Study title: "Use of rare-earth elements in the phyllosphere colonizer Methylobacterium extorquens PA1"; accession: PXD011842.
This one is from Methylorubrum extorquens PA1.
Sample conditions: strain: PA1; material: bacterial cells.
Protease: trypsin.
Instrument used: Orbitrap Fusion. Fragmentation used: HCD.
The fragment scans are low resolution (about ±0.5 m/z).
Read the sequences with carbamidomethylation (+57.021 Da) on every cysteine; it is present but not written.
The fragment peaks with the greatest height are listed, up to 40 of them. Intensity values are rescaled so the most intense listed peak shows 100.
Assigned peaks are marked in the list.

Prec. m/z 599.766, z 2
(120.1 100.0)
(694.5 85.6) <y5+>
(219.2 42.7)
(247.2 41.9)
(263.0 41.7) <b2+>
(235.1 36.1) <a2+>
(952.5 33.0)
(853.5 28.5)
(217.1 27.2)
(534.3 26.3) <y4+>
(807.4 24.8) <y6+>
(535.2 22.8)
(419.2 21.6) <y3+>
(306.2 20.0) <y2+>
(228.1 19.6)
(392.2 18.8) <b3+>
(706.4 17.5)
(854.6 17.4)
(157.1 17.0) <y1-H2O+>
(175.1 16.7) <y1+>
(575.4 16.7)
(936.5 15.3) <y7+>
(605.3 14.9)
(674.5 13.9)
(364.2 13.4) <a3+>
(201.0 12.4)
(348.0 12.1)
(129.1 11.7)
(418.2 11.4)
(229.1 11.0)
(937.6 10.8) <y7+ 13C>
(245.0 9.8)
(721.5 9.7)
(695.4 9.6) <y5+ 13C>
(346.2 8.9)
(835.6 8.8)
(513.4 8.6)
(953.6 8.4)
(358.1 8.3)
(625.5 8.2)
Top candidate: FDEICDIMR
Reliability: 0.99
Alternatives: nothing close
Elemental formula: C50H79N13O17S2 | Calculated monoisotopic mass: 1197.5158 Da | Intensity explained: 41% | Bonds covered: 7 of 8 | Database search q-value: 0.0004 | From protein: Phosphomethylpyrimidine synthase (thiC, A0AAX3WLL3) | Protein's organism: Methylorubrum extorquens